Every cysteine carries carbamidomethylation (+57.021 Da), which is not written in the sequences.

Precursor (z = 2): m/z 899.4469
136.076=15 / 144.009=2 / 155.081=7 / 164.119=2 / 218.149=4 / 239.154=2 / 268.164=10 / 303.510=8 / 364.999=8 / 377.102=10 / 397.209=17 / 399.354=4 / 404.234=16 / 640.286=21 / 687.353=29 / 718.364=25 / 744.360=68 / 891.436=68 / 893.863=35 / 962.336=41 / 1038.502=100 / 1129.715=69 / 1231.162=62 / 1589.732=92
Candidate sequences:
1. LSYPGLEFFGPADWAK: 0.90
Mods: none; Monoisotopic mass: 1796.8774 Da; Precursor error: +1.0 ppm; Matched intensity: 47%; Backbone bonds with an ion: 6 of 15; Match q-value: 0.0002; Source protein: Uncharacterized protein (CHLRE_05g233305v5, A0A2K3DRU1); Protein positions: 128-143; Order not fixed by the main ion series: L1-E7, P11-D13, A15-K16
Annotation:
  136.076 immonium Y
  155.081 int PG
  218.149 y2+
  268.164 int PGL
  397.209 int PGLE
  404.234 y3+
  687.353 y6+
  744.360 y7+
  891.436 y8+
  1038.502 y9+

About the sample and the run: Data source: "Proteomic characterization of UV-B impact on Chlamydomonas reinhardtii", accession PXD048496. The sample is from Chlamydomonas reinhardtii. Recorded for this sample: material: cells, membrane-enriched pellet; treatment: UV-B; time: 16 h; medium: High Salt Medium. Cleavage enzyme: trypsin. The data come from Q Exactive HF.